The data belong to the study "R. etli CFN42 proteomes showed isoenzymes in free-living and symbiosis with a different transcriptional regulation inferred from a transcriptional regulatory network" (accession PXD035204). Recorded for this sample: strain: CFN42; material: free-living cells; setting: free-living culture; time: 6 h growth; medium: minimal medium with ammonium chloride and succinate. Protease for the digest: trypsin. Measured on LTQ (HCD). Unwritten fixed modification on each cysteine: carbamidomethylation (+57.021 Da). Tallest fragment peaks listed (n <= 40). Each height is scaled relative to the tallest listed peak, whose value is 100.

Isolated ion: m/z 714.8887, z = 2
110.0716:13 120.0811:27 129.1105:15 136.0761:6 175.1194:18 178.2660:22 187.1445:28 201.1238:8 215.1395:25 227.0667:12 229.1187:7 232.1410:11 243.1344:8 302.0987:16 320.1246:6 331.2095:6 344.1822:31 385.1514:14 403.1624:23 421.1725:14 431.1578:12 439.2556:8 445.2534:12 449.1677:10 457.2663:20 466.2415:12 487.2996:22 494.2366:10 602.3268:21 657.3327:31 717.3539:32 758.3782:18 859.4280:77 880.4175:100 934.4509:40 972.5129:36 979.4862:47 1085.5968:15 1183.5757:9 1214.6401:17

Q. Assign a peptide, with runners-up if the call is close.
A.
  TIELITTPDAAGAR (prob. 99%)

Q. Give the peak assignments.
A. 175.1194 = y1; 445.2534 = y5; 657.3327 = y7; 758.3782 = y8; 859.4280 = y9; 972.5129 = y10; 1085.5968 = y11; 1214.6401 = y12; 215.1395 = b2; 344.1822 = b3; 457.2663 = b4; 439.2556 = b4-H2O; 187.1445 = a2
Another precursor seems to contribute: EDGFVYDDGVVGR (2+), giving 232.1410 = y2; 302.0987 = b3; 331.2095 = y3; 449.1677 = b4; 487.2996 = y5; 602.3268 = y6; 717.3539 = y7; 880.4175 = y8; 979.4862 = y9; 1183.5757 = y11